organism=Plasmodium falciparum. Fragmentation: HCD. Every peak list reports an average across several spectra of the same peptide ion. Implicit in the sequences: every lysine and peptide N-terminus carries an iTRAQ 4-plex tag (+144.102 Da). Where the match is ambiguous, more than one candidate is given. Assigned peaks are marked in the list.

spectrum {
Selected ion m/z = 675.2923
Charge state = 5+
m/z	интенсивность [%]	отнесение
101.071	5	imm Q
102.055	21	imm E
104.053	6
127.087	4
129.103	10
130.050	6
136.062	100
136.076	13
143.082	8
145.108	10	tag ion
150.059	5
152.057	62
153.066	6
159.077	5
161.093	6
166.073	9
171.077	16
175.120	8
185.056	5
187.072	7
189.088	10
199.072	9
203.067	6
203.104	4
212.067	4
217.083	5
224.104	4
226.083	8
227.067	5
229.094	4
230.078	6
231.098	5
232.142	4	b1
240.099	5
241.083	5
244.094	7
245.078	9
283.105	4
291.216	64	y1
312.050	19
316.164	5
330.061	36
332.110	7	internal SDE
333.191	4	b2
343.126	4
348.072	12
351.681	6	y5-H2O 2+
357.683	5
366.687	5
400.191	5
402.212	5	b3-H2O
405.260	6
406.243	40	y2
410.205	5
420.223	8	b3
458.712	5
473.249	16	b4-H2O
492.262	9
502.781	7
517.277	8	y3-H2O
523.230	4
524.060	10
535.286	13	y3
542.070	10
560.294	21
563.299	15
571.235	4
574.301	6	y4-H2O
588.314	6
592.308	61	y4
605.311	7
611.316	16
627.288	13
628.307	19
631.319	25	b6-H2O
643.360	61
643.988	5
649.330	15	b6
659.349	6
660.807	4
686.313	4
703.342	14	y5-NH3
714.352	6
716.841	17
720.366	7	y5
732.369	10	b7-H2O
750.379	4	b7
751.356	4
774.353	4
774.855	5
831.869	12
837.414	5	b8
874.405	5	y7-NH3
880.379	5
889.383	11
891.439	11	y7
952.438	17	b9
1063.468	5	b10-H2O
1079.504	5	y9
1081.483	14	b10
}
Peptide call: STSAASTSDEIS(ph)GSEGPSTESTSTGNQGEDK
ID confidence: 35%
Alternative assignments: STSAASTSDEISGS(ph)EGPSTESTSTGNQGEDK (20%); STSAASTSDEISGSEGPS(ph)TESTSTGNQGEDK (15%); STSAASTSDEISGSEGPSTES(ph)TSTGNQGEDK (10%); other (20%)
The fragments leave the site open.